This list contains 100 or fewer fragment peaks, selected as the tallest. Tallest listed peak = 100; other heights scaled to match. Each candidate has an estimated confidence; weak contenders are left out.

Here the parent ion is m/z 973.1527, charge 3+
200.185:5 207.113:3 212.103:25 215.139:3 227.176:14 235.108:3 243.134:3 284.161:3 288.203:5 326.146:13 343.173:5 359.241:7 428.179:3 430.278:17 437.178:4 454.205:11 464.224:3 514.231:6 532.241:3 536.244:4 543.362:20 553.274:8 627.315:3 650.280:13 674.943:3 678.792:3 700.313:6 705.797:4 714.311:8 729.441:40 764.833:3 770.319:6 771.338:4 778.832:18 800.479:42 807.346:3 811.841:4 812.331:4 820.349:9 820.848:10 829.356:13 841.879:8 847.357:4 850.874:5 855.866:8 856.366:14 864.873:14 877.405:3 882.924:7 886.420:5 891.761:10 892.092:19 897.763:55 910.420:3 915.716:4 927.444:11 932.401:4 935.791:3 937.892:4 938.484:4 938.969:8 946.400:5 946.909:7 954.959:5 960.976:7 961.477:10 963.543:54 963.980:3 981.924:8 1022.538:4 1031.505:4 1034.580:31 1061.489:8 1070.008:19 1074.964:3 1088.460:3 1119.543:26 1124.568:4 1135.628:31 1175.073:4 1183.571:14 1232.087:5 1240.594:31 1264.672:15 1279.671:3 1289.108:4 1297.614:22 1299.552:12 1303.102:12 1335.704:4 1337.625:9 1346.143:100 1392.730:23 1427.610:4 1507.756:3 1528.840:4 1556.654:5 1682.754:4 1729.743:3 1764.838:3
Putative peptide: LIPNNQVW(diox)RPC(cam)DGAETAYAWLAALR
Confidence: 90%
Formula: C130H197N37O38S | Error: +0.7 ppm | Intensity explained: 65% | Cleavages seen: 21 of 24 | Neutral mass: 2916.436 Da | Order not fixed by the main ion series: P10-C11, L24-R25
Annotated peaks: 1346.143 (y23(2+)), 897.763 (y23(3+)), 963.543 (y8), 800.479 (y7), 729.441 (y6), 1240.594 (y21(2+)), 1135.628 (y10), 1034.580 (y9), 1119.543 (y19(2+)), 212.103 (int. PN), 1392.730 (y13), 1297.614 (y22(2+)), 543.362 (y5), 1070.008 (y18(2+)), 430.278 (y4), 1264.672 (y11), 1183.571 (y20(2+)), 227.176 (b2), 326.146 (int. PNN), 454.205 (int. PNNQ), 961.477 (y17(2+) 13C), 1337.625 (y23-NH3(2+)), 1061.489 (y18-NH3(2+)), 553.274 (int. PNNQV), 960.976 (y17(2+)), 359.241 (y3), 882.924 (y16(2+)), 288.203 (y2), 1232.087 (y21-NH3(2+)), 771.338 (int. PNNQVW(diox)), 1335.704 (y12), 1289.108 (y22-NH3(2+)), 1764.838 (y16), 1507.756 (y14), 207.113 (int. AY-CO), 235.108 (int. AY)

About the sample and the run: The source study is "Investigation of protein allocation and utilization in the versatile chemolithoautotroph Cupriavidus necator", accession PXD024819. The sample is from Cupriavidus necator H16. Conditions of this sample: strain: H16 (DSM 428); genome: GCA_000009285.2; material: whole cells; setting: chemostat steady state; medium: minimal medium, ammonium limitation (fructose carbon source); dilution rate: 0.25 per hour. The peptides result from digestion with trypsin. Data were collected with HCD fragmentation on Q Exactive HF.